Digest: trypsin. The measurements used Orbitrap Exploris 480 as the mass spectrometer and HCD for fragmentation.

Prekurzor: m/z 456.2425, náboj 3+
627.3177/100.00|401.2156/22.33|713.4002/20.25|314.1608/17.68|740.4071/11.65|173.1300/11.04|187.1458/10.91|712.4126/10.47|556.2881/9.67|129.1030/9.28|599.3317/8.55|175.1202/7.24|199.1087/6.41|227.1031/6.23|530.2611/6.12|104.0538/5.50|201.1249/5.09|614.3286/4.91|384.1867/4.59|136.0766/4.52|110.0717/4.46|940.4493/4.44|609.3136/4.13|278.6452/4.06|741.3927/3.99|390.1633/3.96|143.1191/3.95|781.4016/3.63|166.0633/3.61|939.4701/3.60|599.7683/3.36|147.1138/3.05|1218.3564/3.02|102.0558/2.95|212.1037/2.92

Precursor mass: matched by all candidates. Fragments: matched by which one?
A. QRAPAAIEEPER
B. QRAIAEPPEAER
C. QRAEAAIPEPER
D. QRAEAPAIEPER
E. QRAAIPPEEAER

Answer: C
Compare the matched b and y ions: 3 for A, 1 for B, 8 for C, 5 for D and 1 for E.

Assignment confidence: 0.99
Peak annotations:
175.1202,y1
401.2156,y3
530.2611,y4
556.2881,b5
278.6452,b5^2
627.3177,b6
314.1608,b6^2
740.4071,b7
384.1867,y3-NH3
609.3136,b6-H2O
599.3317,a6
712.4126,a7
199.1087,internal PE-CO
227.1031,internal PE
102.0558,immonium E